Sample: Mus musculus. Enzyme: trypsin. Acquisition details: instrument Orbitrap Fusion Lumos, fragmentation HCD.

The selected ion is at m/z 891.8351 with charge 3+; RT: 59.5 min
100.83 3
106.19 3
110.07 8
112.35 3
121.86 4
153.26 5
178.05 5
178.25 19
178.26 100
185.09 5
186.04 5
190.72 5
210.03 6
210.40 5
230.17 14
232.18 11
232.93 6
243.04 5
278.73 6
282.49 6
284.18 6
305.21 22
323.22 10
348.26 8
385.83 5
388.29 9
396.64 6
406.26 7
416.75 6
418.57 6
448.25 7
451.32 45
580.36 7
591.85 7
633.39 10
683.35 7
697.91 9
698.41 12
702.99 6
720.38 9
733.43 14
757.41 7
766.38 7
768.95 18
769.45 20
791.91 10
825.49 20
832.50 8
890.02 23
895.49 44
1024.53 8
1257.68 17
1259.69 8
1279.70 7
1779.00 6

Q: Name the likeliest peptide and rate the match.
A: {"(tmtpro)-TGQELK(tmtpro)EAALEPSMEK(tmtpro)": "very high"}

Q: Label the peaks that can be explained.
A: y1 451.32 | y5 895.49 | b11++ 890.02 | whole tag 305.21 | b10++ 825.49 | b9++ isotope 769.45 | b9++ 768.95 | b8++ 733.43 | b7++ isotope 698.41 | b6++ 633.39 | b7++ 697.91 | b4 720.38 | y6 1024.53 | b1 406.26 | y2 580.36 | y5++ 448.25 | y9 1279.70 | b11 1779.00

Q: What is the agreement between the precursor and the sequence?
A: The error is -1.6 ppm, given a calculated m/z of 891.8365.

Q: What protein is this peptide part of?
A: Growth hormone-inducible transmembrane protein (Ghitm, Q91VC9), residues 59 to 74.

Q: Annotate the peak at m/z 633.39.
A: The identity of the m/z 633.39 peak is b6++: the first 6 residues (TGQELK), charge 2+.

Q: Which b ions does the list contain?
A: b1, b4, b6, b7, b8, b9, b10 and b11.